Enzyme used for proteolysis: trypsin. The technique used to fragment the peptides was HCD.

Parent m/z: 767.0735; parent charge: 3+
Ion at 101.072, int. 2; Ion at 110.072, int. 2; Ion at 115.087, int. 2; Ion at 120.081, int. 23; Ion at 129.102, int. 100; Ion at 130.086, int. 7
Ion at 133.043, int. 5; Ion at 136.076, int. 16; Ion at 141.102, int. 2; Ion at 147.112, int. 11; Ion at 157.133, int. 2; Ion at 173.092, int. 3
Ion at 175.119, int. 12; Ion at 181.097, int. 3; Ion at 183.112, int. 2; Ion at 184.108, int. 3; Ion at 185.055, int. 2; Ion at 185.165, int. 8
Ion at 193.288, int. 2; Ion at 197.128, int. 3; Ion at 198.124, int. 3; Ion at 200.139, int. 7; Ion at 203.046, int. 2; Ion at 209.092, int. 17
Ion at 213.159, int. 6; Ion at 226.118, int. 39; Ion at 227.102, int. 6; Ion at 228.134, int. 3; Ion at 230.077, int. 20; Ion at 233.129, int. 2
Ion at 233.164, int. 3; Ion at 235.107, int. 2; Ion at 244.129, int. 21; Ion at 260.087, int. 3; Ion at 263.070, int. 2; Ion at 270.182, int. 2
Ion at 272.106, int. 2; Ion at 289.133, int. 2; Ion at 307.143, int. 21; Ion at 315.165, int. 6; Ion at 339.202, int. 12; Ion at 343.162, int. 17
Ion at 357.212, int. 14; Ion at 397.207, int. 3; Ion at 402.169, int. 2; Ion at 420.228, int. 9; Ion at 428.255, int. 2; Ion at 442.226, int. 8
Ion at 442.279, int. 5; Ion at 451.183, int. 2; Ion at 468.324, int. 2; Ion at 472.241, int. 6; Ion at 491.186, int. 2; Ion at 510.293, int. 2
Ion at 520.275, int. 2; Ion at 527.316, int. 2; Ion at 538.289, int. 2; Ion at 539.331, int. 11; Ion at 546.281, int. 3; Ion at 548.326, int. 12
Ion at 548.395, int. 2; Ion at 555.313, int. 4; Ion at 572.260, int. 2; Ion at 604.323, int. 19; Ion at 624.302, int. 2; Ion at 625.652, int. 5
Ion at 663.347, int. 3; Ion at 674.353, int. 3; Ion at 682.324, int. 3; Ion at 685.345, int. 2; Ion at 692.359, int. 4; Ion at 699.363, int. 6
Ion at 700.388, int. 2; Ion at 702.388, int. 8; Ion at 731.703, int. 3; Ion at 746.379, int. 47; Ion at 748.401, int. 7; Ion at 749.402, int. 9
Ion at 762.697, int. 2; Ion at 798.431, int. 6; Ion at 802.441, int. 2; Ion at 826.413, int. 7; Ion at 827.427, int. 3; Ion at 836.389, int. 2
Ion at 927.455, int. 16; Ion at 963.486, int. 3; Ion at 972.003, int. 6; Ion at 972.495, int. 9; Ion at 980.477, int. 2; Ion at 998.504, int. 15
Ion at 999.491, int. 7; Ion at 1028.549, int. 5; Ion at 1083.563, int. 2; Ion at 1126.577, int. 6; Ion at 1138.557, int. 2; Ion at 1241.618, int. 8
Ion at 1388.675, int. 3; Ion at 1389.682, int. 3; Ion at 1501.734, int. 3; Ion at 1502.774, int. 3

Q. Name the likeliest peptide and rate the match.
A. DKLN[Deamidated]NLVLFDKATYDKLC[Carbamidomethyl]K
Posterior probability: 90%
Runners-up: DKLNN[Deamidated]LVLFDKATYDKLC[Carbamidomethyl]K, probability 5%
Localization is not certain.

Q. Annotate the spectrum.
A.
y1-H2O+ 129.102
b2-H2O+ 226.118
imm(F) 120.081
b2+ 244.129
y2+ 307.143
internal-LN[Deamidated]N 343.162
imm(Y) 136.076
y7+ 927.455
y8+ 998.504
b3+ 357.212
b3-H2O+ 339.202
y4+ 548.326
y1+ 147.112
y3+ 420.228
y10+ 1241.618
internal-N[Deamidated]NLV 442.226
y6+ 826.413
y1-NH3+ 130.086
y16++ 972.003
b6+ 699.363
internal-DKA 315.165
b2-NH3+ 227.102
b7+ 798.431
y9+ 1126.577
b4+ 472.241
y17++ 1028.549
imm(C(cam)) 133.043
y11+ isotope 1389.682
y16-NH3++ 963.486
y5+ 663.347
y11+ 1388.675
y8-H2O+ 980.477
internal-YDKL 520.275
y2-H2O+ 289.133
internal-ATYD 451.183

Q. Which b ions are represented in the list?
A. b2, b3, b4, b6 and b7.

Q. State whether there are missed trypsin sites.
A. 3; cleavage was missed after K2, K11 and K16.